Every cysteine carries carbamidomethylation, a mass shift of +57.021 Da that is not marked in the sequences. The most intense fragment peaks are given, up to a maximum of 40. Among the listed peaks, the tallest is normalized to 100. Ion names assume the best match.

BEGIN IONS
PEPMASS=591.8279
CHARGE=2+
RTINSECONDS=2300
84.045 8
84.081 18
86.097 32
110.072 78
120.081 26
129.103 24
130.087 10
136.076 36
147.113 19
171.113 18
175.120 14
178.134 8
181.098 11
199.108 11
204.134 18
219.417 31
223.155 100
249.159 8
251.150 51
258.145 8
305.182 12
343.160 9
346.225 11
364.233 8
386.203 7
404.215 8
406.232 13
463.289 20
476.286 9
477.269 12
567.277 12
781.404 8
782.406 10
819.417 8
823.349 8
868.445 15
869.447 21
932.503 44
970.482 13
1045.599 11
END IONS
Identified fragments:
84.081,immonium K-17
86.097,immonium L/I
110.072,immonium H
129.103,y1-18
130.087,y1-17
147.113,y1
204.134,y2
223.155,a2
251.150,b2
305.182,y3
343.160,IND internal
346.225,b3-18
364.233,b3
406.232,y4
477.269,y5
819.417,y8
932.503,y9
1045.599,y10
Putative peptide: HIINDIATTGK
Conf.: 99%
Runners-up: none found
Mods: none
Elemental formula: C51H87N15O17
Monoisotopic mass: 1181.6404 Da
Explained intensity: 61%
Bond coverage: 8 of 10
From protein: THUMP domain-containing protein 1 homolog (CG15014, Q9VZD8)
Residues: 150-160
Species: Drosophila melanogaster
Precursor neutral mass: 1181.641 Da
Order not shown by the fragments: N4-I6

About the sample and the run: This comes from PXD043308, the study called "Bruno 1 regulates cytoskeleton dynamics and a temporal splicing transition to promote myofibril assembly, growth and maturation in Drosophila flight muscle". The sample analysed here came from Drosophila melanogaster. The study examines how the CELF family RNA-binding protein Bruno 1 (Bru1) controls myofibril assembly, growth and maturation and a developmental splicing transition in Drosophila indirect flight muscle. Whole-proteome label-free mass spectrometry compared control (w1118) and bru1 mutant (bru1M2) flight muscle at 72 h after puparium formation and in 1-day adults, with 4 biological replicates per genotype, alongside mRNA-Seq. Recorded for this sample: material: flight muscle. For digestion, trypsin was used. Spectra were acquired by HCD fragmentation; the instrument was Q Exactive HF.